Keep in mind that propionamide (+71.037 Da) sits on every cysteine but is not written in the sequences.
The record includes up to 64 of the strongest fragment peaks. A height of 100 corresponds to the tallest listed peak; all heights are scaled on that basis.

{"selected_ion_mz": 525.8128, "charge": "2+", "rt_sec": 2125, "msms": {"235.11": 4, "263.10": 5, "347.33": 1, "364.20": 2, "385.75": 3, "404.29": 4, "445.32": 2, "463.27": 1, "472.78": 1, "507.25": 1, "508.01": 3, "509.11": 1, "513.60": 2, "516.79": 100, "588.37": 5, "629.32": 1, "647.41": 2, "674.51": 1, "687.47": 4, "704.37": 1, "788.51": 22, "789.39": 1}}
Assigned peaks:
404.29	y4
588.37	y6
687.47	y7
788.51	y8
263.10	b2
647.41	b6
704.37	b7
385.75	y8-H2O(2+)
235.11	a2
516.79	precursor-H2O(2+)
789.39	y8 iso1
Sequences that fit:
1. VYTVALGTVK (firm, 99%)
Modified residues: none; Formula: C49H83N11O14; Theoretical neutral mass: 1049.6121 Da; Precursor error: -1.0 ppm; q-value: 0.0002; Order taken from the database: V1-Y2, A5-L6, T8-K10

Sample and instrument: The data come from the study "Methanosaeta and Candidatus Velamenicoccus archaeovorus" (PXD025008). Sample conditions: run type: fraction series; organism: Methanosaeta and Candidatus Velamenicoccus archaeovorus (enrichment culture); material: cells; medium: methanogenic medium with limonene as carbon source; extract: 10 000 S pellet (10kS cells); fraction: gel slice 02. Protein cleavage by trypsin. Spectra were acquired by CID fragmentation; the instrument was LTQ Orbitrap Velos. MS2 resolution: low (0.5 m/z tolerance).